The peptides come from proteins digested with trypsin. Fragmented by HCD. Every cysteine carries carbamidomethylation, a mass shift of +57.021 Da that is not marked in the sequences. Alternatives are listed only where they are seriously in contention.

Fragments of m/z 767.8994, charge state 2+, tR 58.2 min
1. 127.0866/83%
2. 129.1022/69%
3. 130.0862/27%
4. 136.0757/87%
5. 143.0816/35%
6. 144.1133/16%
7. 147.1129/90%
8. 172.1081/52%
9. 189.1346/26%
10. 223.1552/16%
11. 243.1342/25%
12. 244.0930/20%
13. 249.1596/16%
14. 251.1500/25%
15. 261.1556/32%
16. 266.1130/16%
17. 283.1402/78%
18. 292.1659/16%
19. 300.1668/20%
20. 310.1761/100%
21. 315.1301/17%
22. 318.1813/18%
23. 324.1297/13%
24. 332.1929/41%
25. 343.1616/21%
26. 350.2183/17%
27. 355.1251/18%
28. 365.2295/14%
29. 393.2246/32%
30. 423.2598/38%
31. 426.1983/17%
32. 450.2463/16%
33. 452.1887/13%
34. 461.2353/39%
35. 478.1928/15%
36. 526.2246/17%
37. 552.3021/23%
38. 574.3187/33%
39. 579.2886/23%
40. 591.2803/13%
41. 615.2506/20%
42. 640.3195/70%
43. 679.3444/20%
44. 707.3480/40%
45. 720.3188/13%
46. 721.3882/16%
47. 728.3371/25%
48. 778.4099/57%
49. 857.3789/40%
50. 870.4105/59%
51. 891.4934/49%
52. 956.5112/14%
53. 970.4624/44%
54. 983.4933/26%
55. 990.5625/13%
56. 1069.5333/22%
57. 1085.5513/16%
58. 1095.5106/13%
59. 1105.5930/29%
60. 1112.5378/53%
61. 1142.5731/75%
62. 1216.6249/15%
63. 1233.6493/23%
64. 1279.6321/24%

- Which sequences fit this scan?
  [Carbamyl]-VLHGEQYLELYK [0.99]

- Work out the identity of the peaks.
  129.10 -> y1-18; 130.09 -> y1-17; 136.08 -> immonium Y; 143.08 -> b1; 147.11 -> y1; 223.16 -> int LH-28; 243.13 -> int LE; 251.15 -> int LH; 292.17 -> y2-18; 310.18 -> y2; 315.13 -> int GEQ; 324.13 -> int HGE; 365.23 -> a3; 393.22 -> b3; 423.26 -> y3; 450.25 -> b4; 452.19 -> int HGEQ; 478.19 -> int GEQY; 552.30 -> y4; 579.29 -> b5; 640.32 -> y10(2+); 707.35 -> b6; 870.41 -> b7; 956.51 -> y7; 983.49 -> b8; 1085.55 -> y8; 1095.51 -> b9-17; 1112.54 -> b9; 1142.57 -> y9; 1279.63 -> y10

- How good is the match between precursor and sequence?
  theoretical_mz=767.8986; error=+1.0 ppm.

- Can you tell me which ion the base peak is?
  The peak at m/z 310.1761 is the ion y2, which here means the last 2 residues (YK), charge 1+.

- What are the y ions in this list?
  y1, y2, y3, y4, y7, y8, y9 and y10.